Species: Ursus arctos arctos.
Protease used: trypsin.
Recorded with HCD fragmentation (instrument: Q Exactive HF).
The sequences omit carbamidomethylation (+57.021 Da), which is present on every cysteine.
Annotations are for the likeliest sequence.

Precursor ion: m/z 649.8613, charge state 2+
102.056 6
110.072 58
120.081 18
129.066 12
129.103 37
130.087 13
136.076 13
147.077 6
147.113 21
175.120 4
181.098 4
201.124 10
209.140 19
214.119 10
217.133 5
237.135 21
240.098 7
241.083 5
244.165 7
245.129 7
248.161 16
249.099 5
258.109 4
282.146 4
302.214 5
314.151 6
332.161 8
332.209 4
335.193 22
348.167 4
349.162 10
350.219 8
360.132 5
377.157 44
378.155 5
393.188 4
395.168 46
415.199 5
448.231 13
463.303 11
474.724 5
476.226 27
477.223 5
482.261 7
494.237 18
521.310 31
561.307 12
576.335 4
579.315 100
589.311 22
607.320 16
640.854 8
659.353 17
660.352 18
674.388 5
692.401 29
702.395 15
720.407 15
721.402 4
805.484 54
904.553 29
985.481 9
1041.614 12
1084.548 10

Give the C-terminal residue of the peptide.
Residue: lysine (K).

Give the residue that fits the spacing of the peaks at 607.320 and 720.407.
For a gap of 113.087, the match is leucine or isoleucine (L/I), with residue mass 113.084.

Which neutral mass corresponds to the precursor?
Take the m/z, subtract 1.00728, multiply what remains by 2, and you get 1297.708 Da.

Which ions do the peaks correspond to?
102.056: a1 | 110.072: imm(H) | 120.081: imm(F) | 129.103: y1-H2O | 130.087: y1-NH3 | 147.113: y1 | 209.140: int(HV-CO) | 217.133: int(PF-CO) | 237.135: int(HV) | 240.098: b2-H2O | 241.083: b2-NH3 | 245.129: int(PF) | 248.161: y2 | 258.109: b2 | 314.151: int(PFS-H2O) | 332.161: int(PFS) | 335.193: y3 | 350.219: int(HVL) | 377.157: b3-H2O | 395.168: b3 | 463.303: int(HVLL) | 476.226: b4-H2O | 482.261: y4 | 494.237: b4 | 521.310: y9(2+) | 561.307: y5-H2O | 576.335: y10-H2O(2+) | 579.315: y5 | 589.311: b5-H2O | 607.320: b5 | 640.854: precursor-H2O(2+) | 674.388: y6-H2O | 692.401: y6 | 702.395: b6-H2O | 720.407: b6 | 805.484: y7 | 904.553: y8 | 1041.614: y9

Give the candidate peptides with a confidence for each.
EQHVLLPFSTK (99%)

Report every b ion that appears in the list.
b2, b3, b4, b5 and b6.